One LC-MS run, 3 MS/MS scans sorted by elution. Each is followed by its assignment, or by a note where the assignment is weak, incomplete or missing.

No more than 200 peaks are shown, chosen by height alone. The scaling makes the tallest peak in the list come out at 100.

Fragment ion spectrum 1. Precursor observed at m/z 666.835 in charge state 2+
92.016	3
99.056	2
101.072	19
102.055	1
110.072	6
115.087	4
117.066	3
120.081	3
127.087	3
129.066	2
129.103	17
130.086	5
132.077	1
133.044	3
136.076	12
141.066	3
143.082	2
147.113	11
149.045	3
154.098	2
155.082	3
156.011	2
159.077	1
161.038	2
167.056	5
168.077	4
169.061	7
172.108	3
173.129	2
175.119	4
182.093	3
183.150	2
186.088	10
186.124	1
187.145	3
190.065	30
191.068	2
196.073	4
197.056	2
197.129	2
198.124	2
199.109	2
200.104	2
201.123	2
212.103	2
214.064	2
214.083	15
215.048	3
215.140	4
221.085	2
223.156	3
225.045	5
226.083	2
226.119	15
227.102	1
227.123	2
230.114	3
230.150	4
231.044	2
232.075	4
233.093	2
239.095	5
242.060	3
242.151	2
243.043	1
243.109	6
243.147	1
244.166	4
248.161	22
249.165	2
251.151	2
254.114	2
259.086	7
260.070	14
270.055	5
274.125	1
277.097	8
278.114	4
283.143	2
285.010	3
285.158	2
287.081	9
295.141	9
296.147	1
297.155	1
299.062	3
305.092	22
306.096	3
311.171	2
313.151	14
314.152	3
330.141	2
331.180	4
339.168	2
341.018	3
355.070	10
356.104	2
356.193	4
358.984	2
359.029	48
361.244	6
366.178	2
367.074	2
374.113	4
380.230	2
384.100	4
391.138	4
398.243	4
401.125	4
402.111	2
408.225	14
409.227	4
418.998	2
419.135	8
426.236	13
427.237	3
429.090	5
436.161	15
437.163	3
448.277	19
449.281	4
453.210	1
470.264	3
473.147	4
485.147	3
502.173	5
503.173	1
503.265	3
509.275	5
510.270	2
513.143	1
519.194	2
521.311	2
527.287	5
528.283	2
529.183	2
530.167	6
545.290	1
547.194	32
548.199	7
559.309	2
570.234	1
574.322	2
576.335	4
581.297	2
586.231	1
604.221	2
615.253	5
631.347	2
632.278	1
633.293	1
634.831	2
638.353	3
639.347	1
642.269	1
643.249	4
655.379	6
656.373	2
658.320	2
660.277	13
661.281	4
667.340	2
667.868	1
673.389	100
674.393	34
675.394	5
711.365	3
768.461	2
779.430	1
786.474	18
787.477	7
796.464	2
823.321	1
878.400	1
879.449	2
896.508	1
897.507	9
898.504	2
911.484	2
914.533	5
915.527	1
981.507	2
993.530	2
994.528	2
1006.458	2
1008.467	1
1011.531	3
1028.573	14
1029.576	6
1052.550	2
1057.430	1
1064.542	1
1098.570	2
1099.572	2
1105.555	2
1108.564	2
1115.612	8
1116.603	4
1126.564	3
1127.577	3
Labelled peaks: 101.072 [imm. Q]; 129.103 [y1-H2O]; 130.086 [y1-NH3]; 133.044 [imm. C(cam)]; 147.113 [y1]; 173.129 [internal SI-CO]; 187.145 [internal IT-CO]; 190.065 [a1]; 191.068 [a1 iso1]; 197.129 [internal IT-H2O]; 198.124 [internal PQ-CO]; 201.123 [internal SI]; 215.140 [internal IT]; 226.119 [internal PQ]; 227.123 [internal PQ iso1]; 230.150 [y2-H2O]; 242.151 [internal QL]; 243.109 [internal NQ]; 248.161 [y2]; 249.165 [y2 iso1]; 277.097 [a2]; 287.081 [b2-H2O]; 295.141 [internal PQS-H2O]; 296.147 [internal PQS-H2O iso1]; 305.092 [b2]; 306.096 [b2 iso1]; 313.151 [internal PQS]; 314.152 [internal PQS iso1]; 330.141 [internal SNQ]; 356.193 [internal NQL]; 361.244 [y3]; 391.138 [a3]; 401.125 [b3-H2O]; 402.111 [b3-NH3]; 419.135 [b3]; 426.236 [internal LPQS]; 427.237 [internal LPQS iso1]; 448.277 [y4]; 449.281 [y4 iso1]; 527.287 [internal PQSIT]; 529.183 [b4-H2O]; 530.167 [b4-NH3]; 547.194 [b4]; 548.199 [b4 iso1]; 559.309 [y5-NH3]; 576.335 [y5]; 632.278 [a5]; 642.269 [b5-H2O]; 643.249 [b5-NH3]; 655.379 [y6-H2O]; 658.320 [p-NH3²⁺]; 660.277 [b5]; 661.281 [b5 iso1]; 673.389 [y6]; 674.393 [y6 iso1]; 675.394 [y6 iso2]; 768.461 [y7-H2O]; 786.474 [y7]; 787.477 [y7 iso1]; 897.507 [y8-NH3]; 898.504 [y8-NH3 iso1]; 914.533 [y8]; 1028.573 [y9]; 1029.576 [y9 iso1]; 1098.570 [y10-NH3]; 1099.572 [y10-NH3 iso1]; 1115.612 [y10]
Interpretation: [Carbamidomethyl]-C[Carbamidomethyl]SNQLPQSITK (fair)
Precursor neutral mass: 1331.655 Da

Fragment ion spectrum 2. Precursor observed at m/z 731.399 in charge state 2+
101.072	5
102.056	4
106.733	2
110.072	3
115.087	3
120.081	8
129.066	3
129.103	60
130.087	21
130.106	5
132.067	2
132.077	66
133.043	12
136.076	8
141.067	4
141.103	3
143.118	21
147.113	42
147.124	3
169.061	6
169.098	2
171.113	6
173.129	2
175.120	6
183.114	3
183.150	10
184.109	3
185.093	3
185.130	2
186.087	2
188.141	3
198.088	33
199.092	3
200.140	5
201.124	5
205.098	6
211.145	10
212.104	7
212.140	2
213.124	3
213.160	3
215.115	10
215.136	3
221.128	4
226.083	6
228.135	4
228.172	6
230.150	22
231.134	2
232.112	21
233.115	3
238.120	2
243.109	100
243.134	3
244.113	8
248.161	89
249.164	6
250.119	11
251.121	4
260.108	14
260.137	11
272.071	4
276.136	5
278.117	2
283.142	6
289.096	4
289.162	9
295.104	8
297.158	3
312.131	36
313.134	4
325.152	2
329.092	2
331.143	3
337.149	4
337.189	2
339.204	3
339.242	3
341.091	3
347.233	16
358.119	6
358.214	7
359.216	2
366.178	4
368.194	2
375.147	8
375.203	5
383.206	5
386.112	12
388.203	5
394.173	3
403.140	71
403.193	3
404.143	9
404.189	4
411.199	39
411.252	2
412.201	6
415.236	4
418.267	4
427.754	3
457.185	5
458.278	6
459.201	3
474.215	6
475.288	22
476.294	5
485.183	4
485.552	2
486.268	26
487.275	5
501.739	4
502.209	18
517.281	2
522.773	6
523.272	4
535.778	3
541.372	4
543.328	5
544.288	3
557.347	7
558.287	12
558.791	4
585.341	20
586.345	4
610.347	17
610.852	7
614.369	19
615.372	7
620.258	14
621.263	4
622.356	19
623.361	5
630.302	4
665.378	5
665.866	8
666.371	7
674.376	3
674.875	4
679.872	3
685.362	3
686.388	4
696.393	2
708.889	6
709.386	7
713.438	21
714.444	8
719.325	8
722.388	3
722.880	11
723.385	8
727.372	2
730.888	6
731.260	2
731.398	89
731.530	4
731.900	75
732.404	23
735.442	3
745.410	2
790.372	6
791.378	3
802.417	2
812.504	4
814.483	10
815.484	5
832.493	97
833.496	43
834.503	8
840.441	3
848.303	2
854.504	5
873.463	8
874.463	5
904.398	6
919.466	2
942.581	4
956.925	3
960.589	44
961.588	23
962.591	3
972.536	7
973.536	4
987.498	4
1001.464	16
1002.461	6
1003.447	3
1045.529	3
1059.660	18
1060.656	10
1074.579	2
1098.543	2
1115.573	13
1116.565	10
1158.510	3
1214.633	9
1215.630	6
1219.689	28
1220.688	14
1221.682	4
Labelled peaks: 101.072 [imm. Q]; 120.081 [imm. F]; 129.066 [internal GA]; 129.103 [y1-H2O]; 130.087 [y1-NH3]; 130.106 [y1-H2O iso1]; 133.043 [imm. C(cam)]; 143.118 [internal AV-CO]; 147.113 [y1]; 171.113 [internal AV]; 173.129 [internal VT-CO]; 183.114 [internal VT-H2O]; 183.150 [internal PL-CO]; 201.124 [internal VT]; 205.098 [internal FG]; 211.145 [internal PL]; 215.115 [a2]; 226.083 [b2-NH3]; 228.135 [internal GAV]; 228.172 [internal VK]; 230.150 [y2-H2O]; 231.134 [y2-NH3]; 232.112 [internal C[Carbamidomethyl]V-CO]; 233.115 [internal C[Carbamidomethyl]V-CO iso1]; 243.109 [b2]; 244.113 [b2 iso1]; 248.161 [y2]; 249.164 [y2 iso1]; 260.108 [internal C[Carbamidomethyl]V]; 276.136 [internal FGA]; 289.096 [internal QC[Carbamidomethyl]]; 339.242 [internal KPL]; 347.233 [y3]; 358.214 [internal PLF]; 359.216 [internal PLF iso1]; 375.147 [a3]; 375.203 [internal FGAV]; 386.112 [b3-NH3]; 388.203 [internal C[Carbamidomethyl]VK]; 403.140 [b3]; 404.143 [b3 iso1]; 415.236 [internal PLFG]; 418.267 [y4]; 474.215 [a4]; 475.288 [y5]; 476.294 [y5 iso1]; 485.183 [b4-NH3]; 486.268 [internal PLFGA]; 487.275 [internal PLFGA iso1]; 502.209 [b4]; 522.773 [b9²⁺]; 523.272 [b9²⁺ iso1]; 558.287 [b10²⁺]; 558.791 [b10²⁺ iso1]; 585.341 [internal PLFGAV]; 586.345 [internal PLFGAV iso1]; 610.347 [y11²⁺]; 610.852 [y11²⁺ iso1]; 622.356 [y6]; 623.361 [y6 iso1]; 630.302 [b5]; 665.378 [y12-H2O²⁺]; 665.866 [y12-NH3²⁺]; 666.371 [y12-NH3²⁺ iso1]; 674.376 [y12²⁺]; 674.875 [y12²⁺ iso1]; 722.388 [p-H2O²⁺]; 722.880 [p-NH3²⁺]; 723.385 [p-NH3²⁺ iso1]; 731.398 [p²⁺]; 731.900 [p²⁺ iso1]; 732.404 [p²⁺ iso2]; 735.442 [y7]; 814.483 [y8-H2O]; 815.484 [y8-H2O iso1]; 832.493 [y8]; 833.496 [y8 iso1]; 834.503 [y8 iso2]; 840.441 [b7]; 942.581 [y9-H2O]; 960.589 [y9]; 961.588 [y9 iso1]; 962.591 [y9 iso2]; 1059.660 [y10]; 1060.656 [y10 iso1]; 1098.543 [b10-NH3]; 1115.573 [b10]; 1214.633 [b11]; 1215.630 [b11 iso1]; 1219.689 [y11]; 1220.688 [y11 iso1]; 1221.682 [y11 iso2]
Interpretation: [Carbamidomethyl]-GQC[Carbamidomethyl]VKPLFGAVTK (fair)
Precursor neutral mass: 1460.783 Da

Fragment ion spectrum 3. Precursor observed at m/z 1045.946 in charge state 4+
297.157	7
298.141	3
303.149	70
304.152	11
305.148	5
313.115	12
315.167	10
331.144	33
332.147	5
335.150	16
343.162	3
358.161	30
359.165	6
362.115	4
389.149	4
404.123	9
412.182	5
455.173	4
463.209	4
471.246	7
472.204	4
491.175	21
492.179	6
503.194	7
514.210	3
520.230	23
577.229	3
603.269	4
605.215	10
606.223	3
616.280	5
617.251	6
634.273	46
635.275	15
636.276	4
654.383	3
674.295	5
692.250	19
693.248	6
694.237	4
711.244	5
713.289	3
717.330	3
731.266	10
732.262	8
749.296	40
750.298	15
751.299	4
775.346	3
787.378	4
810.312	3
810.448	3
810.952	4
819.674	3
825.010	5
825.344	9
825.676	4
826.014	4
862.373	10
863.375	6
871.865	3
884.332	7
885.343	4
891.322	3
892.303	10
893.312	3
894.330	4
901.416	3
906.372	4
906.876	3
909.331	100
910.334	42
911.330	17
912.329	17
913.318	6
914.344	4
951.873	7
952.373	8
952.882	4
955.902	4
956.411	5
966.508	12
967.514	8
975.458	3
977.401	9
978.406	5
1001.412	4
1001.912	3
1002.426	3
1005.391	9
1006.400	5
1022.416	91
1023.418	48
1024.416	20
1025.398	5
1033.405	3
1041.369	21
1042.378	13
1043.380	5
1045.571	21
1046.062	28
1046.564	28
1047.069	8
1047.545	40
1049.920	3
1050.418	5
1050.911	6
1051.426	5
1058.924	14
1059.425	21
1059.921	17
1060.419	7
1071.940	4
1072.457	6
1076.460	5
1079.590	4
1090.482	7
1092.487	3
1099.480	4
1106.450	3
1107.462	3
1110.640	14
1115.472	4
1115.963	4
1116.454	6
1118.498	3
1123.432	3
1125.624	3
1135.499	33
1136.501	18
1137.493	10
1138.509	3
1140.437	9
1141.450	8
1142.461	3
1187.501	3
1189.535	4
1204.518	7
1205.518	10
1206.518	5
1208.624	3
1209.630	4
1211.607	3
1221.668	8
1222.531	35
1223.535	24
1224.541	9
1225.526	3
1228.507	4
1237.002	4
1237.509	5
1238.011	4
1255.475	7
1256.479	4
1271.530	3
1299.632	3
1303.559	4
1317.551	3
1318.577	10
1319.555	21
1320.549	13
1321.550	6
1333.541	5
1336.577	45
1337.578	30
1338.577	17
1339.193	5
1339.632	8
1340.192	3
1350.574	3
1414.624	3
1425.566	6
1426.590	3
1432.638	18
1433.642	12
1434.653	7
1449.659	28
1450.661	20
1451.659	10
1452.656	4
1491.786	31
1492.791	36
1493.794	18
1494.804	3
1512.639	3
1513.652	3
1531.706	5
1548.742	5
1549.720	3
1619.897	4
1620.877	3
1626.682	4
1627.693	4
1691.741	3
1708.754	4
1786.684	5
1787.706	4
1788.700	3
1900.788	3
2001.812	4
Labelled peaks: 297.157 [internal LNS-H2O]; 303.149 [a2]; 304.152 [a2 iso1]; 315.167 [internal LNS]; 331.144 [b2]; 332.147 [b2 iso1]; 335.150 [y2]; 343.162 [internal DIN]; 362.115 [internal C[Carbamidomethyl]NS]; 389.149 [internal EC[Carbamidomethyl]V]; 404.123 [internal NEC[Carbamidomethyl]]; 455.173 [y7²⁺]; 463.209 [y3]; 472.204 [internal DINE]; 491.175 [b3]; 492.179 [b3 iso1]; 503.194 [internal NEC[Carbamidomethyl]V]; 520.230 [y4]; 605.215 [b4]; 606.223 [b4 iso1]; 617.251 [y5-NH3]; 634.273 [y5]; 635.275 [y5 iso1]; 636.276 [y5 iso2]; 692.250 [b5]; 693.248 [b5 iso1]; 731.266 [b6-H2O]; 749.296 [y6]; 750.298 [y6 iso1]; 751.299 [y6 iso2]; 871.865 [b15²⁺]; 891.322 [y7-H2O]; 892.303 [y7-NH3]; 893.312 [y7-NH3 iso1]; 894.330 [b7-H2O]; 909.331 [y7]; 910.334 [y7 iso1]; 911.330 [y7 iso2]; 912.329 [y7 iso3]; 951.873 [b16²⁺]; 952.373 [b16²⁺ iso1]; 952.882 [b16²⁺ iso2]; 1001.412 [b17²⁺]; 1001.912 [b17²⁺ iso1]; 1005.391 [y8-NH3]; 1006.400 [y8-NH3 iso1]; 1022.416 [y8]; 1023.418 [y8 iso1]; 1024.416 [y8 iso2]; 1041.369 [b8]; 1042.378 [b8 iso1]; 1043.380 [b8 iso2]; 1049.920 [b18-H2O²⁺]; 1050.418 [b18-NH3²⁺]; 1050.911 [b18-NH3²⁺ iso1]; 1058.924 [b18²⁺]; 1059.425 [b18²⁺ iso1]; 1059.921 [b18²⁺ iso2]; 1060.419 [b18²⁺ iso3]; 1090.482 [y18²⁺]; 1115.472 [b19²⁺]; 1135.499 [y9]; 1136.501 [y9 iso1]; 1140.437 [b9]; 1141.450 [b9 iso1]; 1142.461 [b9 iso2]; 1204.518 [y10-H2O]; 1205.518 [y10-H2O iso1]; 1206.518 [y10-H2O iso2]; 1222.531 [y10]; 1223.535 [y10 iso1]; 1224.541 [y10 iso2]; 1237.002 [b21²⁺]; 1237.509 [b21²⁺ iso1]; 1238.011 [b21²⁺ iso2]; 1255.475 [b10]; 1256.479 [b10 iso1]; 1319.555 [y11-NH3]; 1320.549 [y11-NH3 iso1]; 1321.550 [y11-NH3 iso2]; 1336.577 [y11]; 1337.578 [y11 iso1]; 1338.577 [y11 iso2]; 1432.638 [y12-NH3]; 1433.642 [y12-NH3 iso1]; 1434.653 [y12-NH3 iso2]; 1449.659 [y12]; 1450.661 [y12 iso1]; 1451.659 [y12 iso2]; 1452.656 [y12 iso3]; 1512.639 [y26-NH3²⁺]; 1531.706 [y13-NH3]; 1691.741 [y14-NH3]; 1708.754 [y14]; 2001.812 [b17]
Interpretation: [Carbamidomethyl]-C[Carbamidomethyl]IC[Carbamidomethyl]NSGYEVDSTGKNC[Carbamidomethyl]VDINEC[Carbamidomethyl]VLNSLLC[Carbamidomethyl]DNGQC[Carbamidomethyl]R (fair)
Precursor neutral mass: 4179.755 Da

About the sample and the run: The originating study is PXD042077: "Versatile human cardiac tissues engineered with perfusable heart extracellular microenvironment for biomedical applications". The sample was sourced from Sus scrofa domesticus. Conditions of this sample: material: decellularized heart extracellular matrix hydrogel. Peptides were produced with trypsin as the protease. The spectra come from Q Exactive HF, and fragmentation was by HCD.